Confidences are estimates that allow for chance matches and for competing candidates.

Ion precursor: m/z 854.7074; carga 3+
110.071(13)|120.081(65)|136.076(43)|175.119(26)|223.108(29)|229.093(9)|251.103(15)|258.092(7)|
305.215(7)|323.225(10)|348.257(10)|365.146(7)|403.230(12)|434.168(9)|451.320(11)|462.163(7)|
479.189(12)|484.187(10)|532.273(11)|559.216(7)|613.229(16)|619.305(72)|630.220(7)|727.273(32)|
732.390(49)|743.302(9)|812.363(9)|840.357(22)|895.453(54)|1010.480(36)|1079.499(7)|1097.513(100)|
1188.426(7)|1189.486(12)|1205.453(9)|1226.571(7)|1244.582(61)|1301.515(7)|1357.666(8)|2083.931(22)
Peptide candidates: {"SYNNPPC[Carbamidomethyl]EENLFSDYISEVER": "99%"}
PTMs: carbamidomethylation on C7
Mass error: -0.5 ppm
Bonds covered: 13 of 20
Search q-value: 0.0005
Species: Rattus norvegicus
Labelled peaks:
immonium F	120.081
immonium Y	136.076
y1	175.119
a2	223.108
internal NN	229.093
b2	251.103
internal PC[Carbamidomethyl]	258.092
b3	365.146
y3	403.230
b4-NH3	462.163
b4	479.189
internal PPC[Carbamidomethyl]E	484.187
y4	532.273
b5-NH3	559.216
internal PPC[Carbamidomethyl]EE	613.229
y5	619.305
internal PC[Carbamidomethyl]EEN	630.220
internal PPC[Carbamidomethyl]EEN	727.273
y6	732.390
internal PC[Carbamidomethyl]EENL	743.302
y7	895.453
y8	1010.480
y9-H2O	1079.499
y9	1097.513
b10-NH3	1188.426
b10	1205.453
y10-H2O	1226.571
y10	1244.582
b11-NH3	1301.515
y11	1357.666
y17	2083.931

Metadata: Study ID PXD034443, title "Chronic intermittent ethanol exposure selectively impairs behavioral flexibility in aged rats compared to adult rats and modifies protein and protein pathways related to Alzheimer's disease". The sample derives from Rattus norvegicus. The sample: material: hippocampus; time: young adult (8 weeks old at start); tmt mix: ethanol gavage and water gavage rats; fraction: 2. enzyme=trypsin. Instrument | Q Exactive HF.